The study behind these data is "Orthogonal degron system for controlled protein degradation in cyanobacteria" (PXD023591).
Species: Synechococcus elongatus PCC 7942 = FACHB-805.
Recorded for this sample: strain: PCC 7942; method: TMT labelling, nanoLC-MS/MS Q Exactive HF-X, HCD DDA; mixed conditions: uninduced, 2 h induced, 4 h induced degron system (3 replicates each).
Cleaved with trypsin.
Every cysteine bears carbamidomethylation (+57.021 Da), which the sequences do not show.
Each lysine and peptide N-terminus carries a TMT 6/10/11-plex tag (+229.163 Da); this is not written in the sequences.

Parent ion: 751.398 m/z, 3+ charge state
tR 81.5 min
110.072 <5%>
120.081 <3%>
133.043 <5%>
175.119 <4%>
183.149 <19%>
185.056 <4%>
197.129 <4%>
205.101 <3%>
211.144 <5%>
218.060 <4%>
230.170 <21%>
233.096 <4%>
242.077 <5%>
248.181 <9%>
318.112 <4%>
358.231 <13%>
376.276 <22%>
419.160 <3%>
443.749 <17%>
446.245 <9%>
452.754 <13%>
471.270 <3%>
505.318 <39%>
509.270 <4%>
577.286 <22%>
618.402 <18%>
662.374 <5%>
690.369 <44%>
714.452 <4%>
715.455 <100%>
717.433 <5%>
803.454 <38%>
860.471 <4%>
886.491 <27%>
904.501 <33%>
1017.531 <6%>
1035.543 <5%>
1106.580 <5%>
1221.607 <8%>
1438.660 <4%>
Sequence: SEMLLTMADCGVPIEK
ID confidence: secure, 99%
Modified residues: only the fixed ones | Bond coverage: 13 of 15 | Measured neutral mass: 2251.172 Da | Order not fixed by the main ion series: S1-E2, C10-G11
Matched peaks:
ion	m/z
imm C(cam)	133.04
internal PI-CO	183.15
internal VP	197.13
internal TM-CO	205.10
internal PI	211.14
internal CG	218.06
intact tag	230.17
internal TM	233.10
internal MAD	318.11
y4(2+)	358.23
y1	376.28
internal TMAD	419.16
b2	446.25
y2	505.32
b3	577.29
y3	618.40
a4	662.37
b4	690.37
y4	715.46
b5	803.45
b6-H2O	886.49
b6	904.50
b7-H2O	1017.53
b7	1035.54
b8	1106.58
b9	1221.61
b11	1438.66